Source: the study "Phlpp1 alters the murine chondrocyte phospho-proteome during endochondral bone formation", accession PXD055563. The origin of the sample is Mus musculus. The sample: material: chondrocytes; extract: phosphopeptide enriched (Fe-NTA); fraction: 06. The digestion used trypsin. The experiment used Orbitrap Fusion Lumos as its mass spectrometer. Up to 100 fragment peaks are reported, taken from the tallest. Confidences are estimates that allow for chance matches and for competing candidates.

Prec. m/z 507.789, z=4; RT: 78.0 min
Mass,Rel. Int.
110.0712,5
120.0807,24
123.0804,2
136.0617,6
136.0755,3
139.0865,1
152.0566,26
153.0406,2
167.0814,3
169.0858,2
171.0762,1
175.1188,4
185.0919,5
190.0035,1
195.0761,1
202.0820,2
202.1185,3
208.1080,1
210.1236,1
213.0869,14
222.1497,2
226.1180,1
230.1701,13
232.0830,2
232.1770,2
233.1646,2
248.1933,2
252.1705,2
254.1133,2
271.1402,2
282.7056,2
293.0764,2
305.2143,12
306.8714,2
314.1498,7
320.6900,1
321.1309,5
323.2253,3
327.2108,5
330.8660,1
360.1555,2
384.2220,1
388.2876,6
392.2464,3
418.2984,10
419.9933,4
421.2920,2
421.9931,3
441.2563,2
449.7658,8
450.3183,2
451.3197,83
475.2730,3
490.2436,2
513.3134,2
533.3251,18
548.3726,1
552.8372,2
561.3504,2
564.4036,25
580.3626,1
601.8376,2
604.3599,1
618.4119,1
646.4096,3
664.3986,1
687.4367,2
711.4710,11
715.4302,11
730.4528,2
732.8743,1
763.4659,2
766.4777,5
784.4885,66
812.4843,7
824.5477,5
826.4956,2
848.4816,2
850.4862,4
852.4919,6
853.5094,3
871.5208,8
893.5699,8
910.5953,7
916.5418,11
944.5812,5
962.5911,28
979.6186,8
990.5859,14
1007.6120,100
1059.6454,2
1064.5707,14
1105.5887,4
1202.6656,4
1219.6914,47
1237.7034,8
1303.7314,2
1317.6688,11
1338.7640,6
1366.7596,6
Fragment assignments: y1 +K[+304.2071] at 451.3197, y2 +L at 564.4036, y2²⁺ at 282.7056, y3 +F at 711.4710, y4 +D at 826.4956, b1 +[+304.2071]-S at 392.2464, b2 +K[+304.2071] at 824.5477, b4 +S[+79.9663]N at 1105.5887, b6 +PD at 1317.6688, b7²⁺ +F at 732.8743, b3-H3PO4 at 893.5699, b4-H3PO4 at 1007.6120, b5-H3PO4²⁺ at 552.8372, b6-H3PO4 at 1219.6914, b7-H3PO4 at 1366.7596, int(PD-CO) at 185.0919, int(PD) at 213.0869, int(PDF) at 360.1555, immonium F at 120.0807, cleaved tag at 305.2143
Proposed sequence: [+304.2071]-SK[+304.2071]S[+79.9663]NPDFLK[+304.2071] - high, 99%
Mods: a TMTpro tag on the N-terminus, a TMTpro tag on K2, phosphorylation on S3 and a TMTpro tag on K9 | Chemical formula: C70[13C]21H150N15[15N]6O27P | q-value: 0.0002 | Organism: Mus musculus | Measured neutral mass: 2027.127 Da